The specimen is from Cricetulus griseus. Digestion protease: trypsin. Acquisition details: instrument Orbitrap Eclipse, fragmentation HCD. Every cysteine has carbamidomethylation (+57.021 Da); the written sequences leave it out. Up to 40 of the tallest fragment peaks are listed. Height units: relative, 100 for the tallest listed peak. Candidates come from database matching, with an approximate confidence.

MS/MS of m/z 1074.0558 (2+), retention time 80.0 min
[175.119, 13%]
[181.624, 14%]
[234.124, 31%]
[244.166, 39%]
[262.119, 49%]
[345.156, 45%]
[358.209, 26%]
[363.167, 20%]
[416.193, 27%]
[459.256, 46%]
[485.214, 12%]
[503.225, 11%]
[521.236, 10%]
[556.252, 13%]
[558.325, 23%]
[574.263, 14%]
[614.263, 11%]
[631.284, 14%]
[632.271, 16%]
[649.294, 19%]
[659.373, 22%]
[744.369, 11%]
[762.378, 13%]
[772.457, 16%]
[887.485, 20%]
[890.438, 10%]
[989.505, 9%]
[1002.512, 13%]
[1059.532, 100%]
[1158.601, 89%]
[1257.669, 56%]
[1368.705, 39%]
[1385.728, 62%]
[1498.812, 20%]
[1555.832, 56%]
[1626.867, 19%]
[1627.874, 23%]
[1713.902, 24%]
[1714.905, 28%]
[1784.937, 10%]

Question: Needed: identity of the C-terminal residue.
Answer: Lysine, K.

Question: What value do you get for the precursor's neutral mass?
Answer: Applying (m/z − 1.00728) × 2 yields 2146.097 Da.

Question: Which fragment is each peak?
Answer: 244.166 [y2 +PK] | 358.209 [y3 +N] | 459.256 [y4 +T] | 558.325 [y5 +V] | 659.373 [y6 +T] | 772.457 [y7 +L] | 887.485 [y8 +D] | 1002.512 [y9 +D] | 1059.532 [y10 +G] | 1158.601 [y11 +V] | 1257.669 [y12 +V] | 1385.728 [y13 +Q] | 1498.812 [y14 +I] | 1555.832 [y15 +G] | 1626.867 [y16 +A] | 1713.902 [y17 +S] | 1784.937 [y18 +A] | 262.119 [b2 +NF] | 363.167 [b3 +T] | 521.236 [b5 +AS] | 649.294 [b7 +AG] | 762.378 [b8 +I] | 890.438 [b9 +Q] | 989.505 [b10 +V] | 1368.705 [y13-NH3] | 345.156 [b3-H2O] | 416.193 [b4-H2O] | 503.225 [b5-H2O] | 574.263 [b6-H2O] | 631.284 [b7-H2O] | 632.271 [b7-NH3] | 744.369 [b8-H2O] | 234.124 [a2] | 1627.874 [y16 13C] | 1714.905 [y17 13C]

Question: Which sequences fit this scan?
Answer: NFTASAGIQVVGDDLTVTNPK
Confidence: confident
Other possibilities: -